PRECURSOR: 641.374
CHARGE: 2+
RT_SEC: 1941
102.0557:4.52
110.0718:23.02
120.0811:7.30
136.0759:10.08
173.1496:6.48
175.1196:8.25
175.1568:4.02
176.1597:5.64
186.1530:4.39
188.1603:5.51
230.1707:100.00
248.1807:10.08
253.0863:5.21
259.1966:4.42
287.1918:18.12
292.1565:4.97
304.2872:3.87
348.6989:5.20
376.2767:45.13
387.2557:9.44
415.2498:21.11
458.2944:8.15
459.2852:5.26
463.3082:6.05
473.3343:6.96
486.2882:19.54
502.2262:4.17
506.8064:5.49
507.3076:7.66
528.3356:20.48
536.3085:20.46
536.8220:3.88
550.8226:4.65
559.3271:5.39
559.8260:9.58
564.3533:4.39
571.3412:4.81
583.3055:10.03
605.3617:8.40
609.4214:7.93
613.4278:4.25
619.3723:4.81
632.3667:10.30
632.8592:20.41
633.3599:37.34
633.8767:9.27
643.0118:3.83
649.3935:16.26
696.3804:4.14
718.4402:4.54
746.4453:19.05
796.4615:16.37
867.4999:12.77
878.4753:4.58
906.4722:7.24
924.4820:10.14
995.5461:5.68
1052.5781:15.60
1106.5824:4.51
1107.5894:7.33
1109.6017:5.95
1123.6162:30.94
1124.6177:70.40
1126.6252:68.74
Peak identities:
  376.2767 y1
  536.3085 y2
  649.3935 y3
  796.4615 y4
  867.4999 y5
  995.5461 y6
  287.1918 b1
  415.2498 b2
  486.2882 b3
  633.3599 b4
  746.4453 b5
  906.4722 b6
  259.1966 a1
  387.2557 a2
  458.2944 a3
  605.3617 a4
  878.4753 a6
  632.3667 parent-H2O++
  632.8592 parent-NH3++
  120.0811 imm F
  230.1707 cleaved tag
Suggested sequence: (+229.16)-GQAFLC(+57.02)K(+229.16) (99%)
Molecular formula: C52[13C]8H98N12[15N]2O14S
Calculated monoisotopic mass: 1280.7317 Da
Share of listed intensity explained: 48%
Backbone bonds with an ion: 6 of 6
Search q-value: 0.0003
Measured neutral mass: 1280.733 Da

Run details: The sample was taken from Rattus norvegicus. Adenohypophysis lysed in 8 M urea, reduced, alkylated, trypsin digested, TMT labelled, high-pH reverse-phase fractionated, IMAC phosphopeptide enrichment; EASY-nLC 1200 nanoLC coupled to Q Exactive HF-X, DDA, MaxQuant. Experimental condition: material: adenohypophysis; multiplexed conditions: negative control and GnRH (gonadorelin) treated. The proteins were cleaved with trypsin. Fragmented by HCD.